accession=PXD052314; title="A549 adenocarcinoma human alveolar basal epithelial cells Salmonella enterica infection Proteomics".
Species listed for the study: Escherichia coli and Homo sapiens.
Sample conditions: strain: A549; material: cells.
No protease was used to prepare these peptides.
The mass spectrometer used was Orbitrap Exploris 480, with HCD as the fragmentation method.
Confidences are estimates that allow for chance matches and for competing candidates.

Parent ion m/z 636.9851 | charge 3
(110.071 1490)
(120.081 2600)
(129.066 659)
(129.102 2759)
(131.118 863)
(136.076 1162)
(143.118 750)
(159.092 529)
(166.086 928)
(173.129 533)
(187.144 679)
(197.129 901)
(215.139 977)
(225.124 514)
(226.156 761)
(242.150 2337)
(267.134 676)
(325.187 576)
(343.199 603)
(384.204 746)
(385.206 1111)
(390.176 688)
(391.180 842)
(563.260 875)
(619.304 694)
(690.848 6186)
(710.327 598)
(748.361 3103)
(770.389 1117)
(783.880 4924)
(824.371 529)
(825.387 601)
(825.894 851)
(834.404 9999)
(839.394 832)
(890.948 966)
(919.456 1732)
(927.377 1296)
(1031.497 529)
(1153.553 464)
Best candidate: AGLTADARLLCNFMRQE, firm, 99%
Mods: none; Error: -0.6 ppm; Share of listed intensity explained: 69%; Cleavages seen: 11 of 16; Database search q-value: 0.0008; Protein: Proteasome subunit alpha type-1 (PSMA1, P25786); Measured neutral mass: 1907.933 Da
Assignments:
563.260  y4
710.327  y5
824.371  y6
927.377  y7
1153.553  y9
690.848  y11²⁺
748.361  y12²⁺
783.880  y13²⁺
834.404  y14²⁺
890.948  y15²⁺
919.456  y16²⁺
129.066  b2
242.150  b3
343.199  b4
825.894  y14-NH3²⁺
325.187  b4-H2O
187.144  int(LT-CO)
197.129  int(LT-H2O)
215.139  int(LT)
120.081  immonium F